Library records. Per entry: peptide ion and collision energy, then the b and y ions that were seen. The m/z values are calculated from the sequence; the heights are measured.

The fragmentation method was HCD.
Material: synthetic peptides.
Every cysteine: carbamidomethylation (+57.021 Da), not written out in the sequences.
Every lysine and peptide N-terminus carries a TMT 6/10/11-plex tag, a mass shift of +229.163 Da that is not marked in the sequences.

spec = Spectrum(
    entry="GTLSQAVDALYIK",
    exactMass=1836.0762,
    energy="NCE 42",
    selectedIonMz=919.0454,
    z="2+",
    mz=[287.192, 376.276, 388.239, 489.360, 501.323, 588.355, 652.423, 716.414, 765.507, 787.451, 836.544, 886.520, 951.571, 1001.547, 1050.640, 1072.584, 1121.677, 1185.668, 1336.767, 1348.731],
    I=[30.0, 100.0, 71.0, 42.0, 40.0, 34.0, 32.0, 44.0, 8.0, 39.0, 14.0, 11.0, 6.0, 46.0, 4.0, 24.0, 3.0, 10.0, 1.0, 3.0],
    label=["b1", "y1", "b2", "y2", "b3", "b4", "y3", "b5", "y4", "b6", "y5", "b7", "y6", "b8", "y7", "b9", "y8", "b10", "y10", "b11"]
)

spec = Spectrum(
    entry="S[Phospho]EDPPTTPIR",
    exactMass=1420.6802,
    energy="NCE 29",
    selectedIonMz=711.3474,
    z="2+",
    mz=[175.119, 385.256, 397.169, 486.303, 526.211, 641.238, 781.457],
    I=[4.0, 3.0, 4.0, 2.0, 1.0, 69.0, 100.0],
    label=["y1", "y3", "b1", "y4", "b2", "b3", "y7"]
)

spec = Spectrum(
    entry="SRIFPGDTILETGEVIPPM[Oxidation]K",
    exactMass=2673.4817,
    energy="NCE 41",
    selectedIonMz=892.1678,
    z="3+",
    mz=[237.155, 310.686, 359.212, 376.276, 473.303, 501.782, 523.311, 552.306, 586.387, 608.848, 620.364, 665.390, 717.417, 729.911, 733.456, 780.435, 808.946, 830.501, 873.467, 1002.557, 1103.605, 1216.689, 1458.815],
    I=[3.7, 25.9, 29.6, 51.9, 13.0, 100.0, 11.1, 61.1, 3.7, 55.6, 25.9, 46.3, 42.6, 48.1, 7.4, 7.4, 16.7, 5.6, 24.1, 42.6, 18.5, 13.0, 3.7],
    label=["b2^2", "y3^2", "y4^2", "y1", "b2", "b7^2", "y2", "b8^2", "b3", "b9^2", "y3", "b10^2", "y4", "b11^2", "b4", "b12^2", "b13^2", "y5", "b14^2", "b7", "b8", "b9", "b11"]
)

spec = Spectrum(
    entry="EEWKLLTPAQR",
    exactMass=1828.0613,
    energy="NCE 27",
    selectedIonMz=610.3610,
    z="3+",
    mz=[175.119, 359.213, 471.267, 488.255, 516.300, 572.842, 578.374, 629.384, 671.414, 679.908, 685.399, 728.434, 735.935, 763.953, 827.982],
    I=[60.0, 17.0, 25.0, 35.0, 51.0, 43.0, 38.0, 79.0, 66.0, 100.0, 16.0, 15.0, 28.0, 41.0, 52.0],
    label=["y1", "b1", "y4", "b2", "b4^2", "b5^2", "y8^2", "b6^2", "y9^2", "b7^2", "y6", "b8^2", "y10^2", "b9^2", "b10^2"]
)

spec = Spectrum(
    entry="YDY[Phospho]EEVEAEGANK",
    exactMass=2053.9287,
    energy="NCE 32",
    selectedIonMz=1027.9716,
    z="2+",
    mz=[376.276, 393.234, 490.319, 508.260, 561.356, 618.377, 747.420, 751.290, 818.457, 880.333, 947.500, 1009.375, 1046.568, 1108.444, 1175.611, 1237.486, 1304.653, 1308.523, 1437.566, 1494.588, 1547.683, 1565.625, 1662.710, 1679.668],
    I=[59.0, 55.0, 47.0, 100.0, 16.0, 96.0, 39.0, 22.0, 72.0, 33.0, 58.0, 51.0, 34.0, 41.0, 20.0, 51.0, 12.0, 22.0, 30.0, 6.0, 25.0, 14.0, 14.0, 11.0],
    label=["y1", "b1", "y2", "b2", "y3", "y4", "y5", "b3", "y6", "b4", "y7", "b5", "y8", "b6", "y9", "b7", "y10", "b8", "b9", "b10", "y11", "b11", "y12", "b12"]
)

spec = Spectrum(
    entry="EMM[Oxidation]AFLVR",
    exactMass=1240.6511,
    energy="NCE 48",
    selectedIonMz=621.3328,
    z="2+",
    mz=[175.119, 274.187, 359.213, 387.271, 490.253, 534.340, 605.377, 637.289, 708.326, 855.394],
    I=[100.0, 8.0, 32.0, 6.0, 9.0, 5.0, 9.0, 7.0, 6.0, 2.0],
    label=["y1", "y2", "b1", "y3", "b2", "y4", "y5", "b3", "b4", "b5"]
)

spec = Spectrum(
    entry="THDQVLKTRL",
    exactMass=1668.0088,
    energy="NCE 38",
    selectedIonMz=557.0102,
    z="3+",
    mz=[292.156, 331.218, 356.185, 405.719, 468.277, 543.863, 583.304, 601.377, 640.890, 669.906, 711.362, 859.593],
    I=[12.5, 12.5, 43.8, 12.5, 6.2, 100.0, 81.2, 6.2, 12.5, 18.8, 6.2, 6.2],
    label=["b3^2", "b1", "b4^2", "b5^2", "b2", "y7^2", "b3", "y8^2", "b7^2", "y9^2", "b4", "y5"]
)

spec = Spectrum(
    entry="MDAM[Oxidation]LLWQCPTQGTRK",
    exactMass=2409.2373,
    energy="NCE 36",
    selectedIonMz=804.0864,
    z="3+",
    mz=[361.211, 376.276, 476.238, 508.806, 547.275, 588.821, 652.851, 690.446, 694.310, 745.890, 802.432, 807.394, 818.505, 858.974, 919.552, 920.478, 1016.605, 1025.524, 1176.636, 1304.694, 1490.774, 1603.858],
    I=[26.7, 74.5, 93.3, 48.9, 36.7, 31.1, 33.3, 12.2, 35.5, 56.7, 44.4, 58.9, 8.9, 37.8, 8.9, 48.9, 100.0, 10.0, 64.5, 46.7, 50.0, 16.7],
    label=["b1", "y1", "b2", "y7^2", "b3", "y8^2", "y9^2", "y4", "b4", "y10^2", "y11^2", "b5", "y5", "y12^2", "y6", "b6", "y7", "y15^2", "y8", "y9", "y10", "y11"]
)

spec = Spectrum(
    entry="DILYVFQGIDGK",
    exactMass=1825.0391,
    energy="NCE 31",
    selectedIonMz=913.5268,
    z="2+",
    mz=[345.197, 376.276, 433.297, 458.281, 548.324, 571.365, 661.408, 718.430, 734.429, 833.497, 846.488, 980.565, 993.557, 1092.625, 1108.624, 1165.646, 1255.688, 1278.729, 1368.772, 1393.756, 1450.778, 1481.857],
    I=[17.0, 7.0, 100.0, 19.0, 44.0, 36.0, 5.0, 21.0, 37.0, 41.0, 11.0, 16.0, 30.0, 16.0, 15.0, 11.0, 17.0, 13.0, 8.0, 35.0, 2.0, 5.0],
    label=["b1", "y1", "y2", "b2", "y3", "b3", "y4", "y5", "b4", "b5", "y6", "b6", "y7", "y8", "b7", "b8", "y9", "b9", "y10", "b10", "b11", "y11"]
)

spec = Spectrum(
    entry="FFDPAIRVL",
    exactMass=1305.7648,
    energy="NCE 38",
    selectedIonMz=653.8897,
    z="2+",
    mz=[231.170, 377.239, 387.271, 524.307, 538.808, 639.334, 668.445, 736.387, 807.424, 920.508, 930.541],
    I=[3.0, 11.0, 2.0, 6.0, 7.0, 83.0, 100.0, 1.0, 11.0, 2.0, 2.0],
    label=["y2", "b1", "y3", "b2", "b7^2", "b3", "y6", "b4", "b5", "b6", "y8"]
)

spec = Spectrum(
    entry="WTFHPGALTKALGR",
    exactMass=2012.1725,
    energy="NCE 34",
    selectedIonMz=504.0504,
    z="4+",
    mz=[175.119, 232.140, 387.263, 401.216, 404.926, 416.250, 437.787, 450.612, 478.253, 494.329, 513.772, 517.297, 529.848, 533.317, 556.992, 558.359, 606.885, 664.366, 801.424],
    I=[3.0, 1.0, 2.0, 12.0, 67.0, 5.0, 11.0, 3.0, 2.0, 13.0, 1.0, 13.0, 17.0, 2.0, 1.0, 57.0, 100.0, 34.0, 15.0],
    label=["y1", "y2", "y5^2", "b4^2", "y10^3", "b1", "y6^2", "y11^3", "b6^2", "y7^2", "b7^2", "b2", "y8^2", "y13^3", "b11^3", "y9^2", "y10^2", "b3", "b4"]
)